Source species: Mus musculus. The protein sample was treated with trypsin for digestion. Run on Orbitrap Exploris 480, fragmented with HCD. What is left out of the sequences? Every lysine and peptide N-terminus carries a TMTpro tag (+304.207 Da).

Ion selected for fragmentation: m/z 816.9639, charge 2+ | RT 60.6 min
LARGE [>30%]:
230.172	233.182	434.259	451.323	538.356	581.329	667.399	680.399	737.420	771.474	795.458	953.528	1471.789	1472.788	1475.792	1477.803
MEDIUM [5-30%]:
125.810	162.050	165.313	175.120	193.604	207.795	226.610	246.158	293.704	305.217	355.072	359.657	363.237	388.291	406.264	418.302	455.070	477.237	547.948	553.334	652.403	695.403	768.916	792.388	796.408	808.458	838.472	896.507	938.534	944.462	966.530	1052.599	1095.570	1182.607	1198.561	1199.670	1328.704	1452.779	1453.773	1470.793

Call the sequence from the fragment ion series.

Precursor m/z = 816.9639, charge = 2+, neutral mass = 1631.913 Da.

y series from the C-terminal end, starting value H2O + H+ (19.018):
y1 451.323: +432.305 = K(+304.21)
y2 538.356: +87.033 = S
y3 667.399: +129.043 = E
y4 795.458: +128.059 = Q
y5 896.507: +101.049 = T
y6 953.528: +57.021 = G
y7 1052.599: +99.071 = V
y8 1199.670: +147.071 = F
Last y -> MH+ (whole peptide): 433.25 = E with the terminal +304.21

We read the b series from the N-terminus, starting from a proton (1.007):
b1 434.259: +433.252 = E with the terminal +304.21
b2 581.329: +147.070 = F
b3 680.399: +99.070 = V
b4 737.420: +57.021 = G
b5 838.472: +101.052 = T
b6 966.530: +128.058 = Q
b7 1095.570: +129.040 = E
b8 1182.607: +87.037 = S
Final b -> MH+ less water: 432.30 = K(+304.21)

Result: EFVGTQESK, 1631.902 Da (calculated).

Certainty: 0.99
Ions assigned: 305.22 -> cleaved tag; 406.26 -> a1; 434.26 -> b1; 451.32 -> y1; 538.36 -> y2; 553.33 -> a2; 581.33 -> b2; 652.40 -> a3; 667.40 -> y3; 680.40 -> b3; 737.42 -> b4; 795.46 -> y4; 808.46 -> p-NH3++; 838.47 -> b5; 896.51 -> y5; 938.53 -> a6; 953.53 -> y6; 966.53 -> b6; 1052.60 -> y7; 1095.57 -> b7; 1182.61 -> b8; 1199.67 -> y8